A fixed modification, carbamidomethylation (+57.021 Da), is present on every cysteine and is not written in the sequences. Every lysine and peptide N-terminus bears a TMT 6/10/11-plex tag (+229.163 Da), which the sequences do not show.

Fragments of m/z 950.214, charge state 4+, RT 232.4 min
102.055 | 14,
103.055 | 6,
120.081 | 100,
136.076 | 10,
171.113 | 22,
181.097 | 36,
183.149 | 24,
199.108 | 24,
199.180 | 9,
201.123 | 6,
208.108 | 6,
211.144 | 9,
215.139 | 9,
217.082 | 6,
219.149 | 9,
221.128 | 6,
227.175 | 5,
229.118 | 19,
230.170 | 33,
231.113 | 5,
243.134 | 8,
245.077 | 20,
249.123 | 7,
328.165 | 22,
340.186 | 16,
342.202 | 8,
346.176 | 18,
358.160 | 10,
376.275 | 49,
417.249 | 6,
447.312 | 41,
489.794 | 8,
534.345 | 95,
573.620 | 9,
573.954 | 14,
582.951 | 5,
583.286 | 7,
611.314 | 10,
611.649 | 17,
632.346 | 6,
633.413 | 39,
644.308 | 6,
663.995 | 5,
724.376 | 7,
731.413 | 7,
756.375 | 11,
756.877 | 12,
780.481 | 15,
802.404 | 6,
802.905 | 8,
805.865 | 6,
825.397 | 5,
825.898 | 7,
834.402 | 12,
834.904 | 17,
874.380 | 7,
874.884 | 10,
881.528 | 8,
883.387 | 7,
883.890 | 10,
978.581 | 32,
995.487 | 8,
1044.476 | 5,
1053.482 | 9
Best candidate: M[+15.9949]KES[+79.9663]ETFSDSS[+79.9663]PIEIIDEFPTFVSAK (0.25) / M[+15.9949]KESETFS[+79.9663]DSS[+79.9663]PIEIIDEFPTFVSAK (0.20) / M[+15.9949]KESET[+79.9663]FSDSS[+79.9663]PIEIIDEFPTFVSAK (0.20) / M[+15.9949]KES[+79.9663]ETFSDS[+79.9663]SPIEIIDEFPTFVSAK (0.05)
Peaks accounted for (top candidate):
102.055 | 14 E immonium,
103.055 | 6 none,
120.081 | 100 F immonium,
136.076 | 10 none,
171.113 | 22 internal PT-CO,
181.097 | 36 internal PT-H2O,
183.149 | 24 internal PI-CO,
199.108 | 24 internal PT,
199.180 | 9 internal II-CO,
201.123 | 6 internal ID-CO,
208.108 | 6 none,
211.144 | 9 internal PI,
215.139 | 9 internal IE-CO,
217.082 | 6 internal DE-CO,
219.149 | 9 none,
221.128 | 6 internal TF-CO,
227.175 | 5 internal II,
229.118 | 19 internal ID,
230.170 | 33 tag ion,
231.113 | 5 internal TF-H2O,
243.134 | 8 internal IE,
245.077 | 20 internal DE,
249.123 | 7 internal TF,
328.165 | 22 internal FPT-H2O,
340.186 | 16 internal PIE,
342.202 | 8 internal IID,
346.176 | 18 internal FPT,
358.160 | 10 internal IDE,
376.275 | 49 y(1),
417.249 | 6 none,
447.312 | 41 y(2),
489.794 | 8 y(7)^2+,
534.345 | 95 y(3),
573.620 | 9 none,
573.954 | 14 none,
582.951 | 5 none,
583.286 | 7 none,
611.314 | 10 none,
611.649 | 17 none,
632.346 | 6 none,
633.413 | 39 y(4),
644.308 | 6 none,
663.995 | 5 none,
724.376 | 7 none,
731.413 | 7 none,
756.375 | 11 b(9)-H3PO4^2+,
756.877 | 12 b(9)-H3PO4^2+ iso1,
780.481 | 15 y(5),
802.404 | 6 none,
802.905 | 8 none,
805.865 | 6 none,
825.397 | 5 none,
825.898 | 7 none,
834.402 | 12 none,
834.904 | 17 none,
874.380 | 7 none,
874.884 | 10 none,
881.528 | 8 y(6),
883.387 | 7 b(11)-H3PO4^2+,
883.890 | 10 b(11)-H3PO4^2+ iso1,
978.581 | 32 y(7),
995.487 | 8 none,
1044.476 | 5 none,
1053.482 | 9 none

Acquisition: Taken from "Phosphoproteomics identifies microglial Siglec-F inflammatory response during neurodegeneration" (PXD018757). Source organism: Mus musculus. Conditions of this sample: method: TMT labelled, phosphopeptide enrichment, LC-MS/MS. The proteins were cleaved with trypsin. Fragmentation was done with HCD.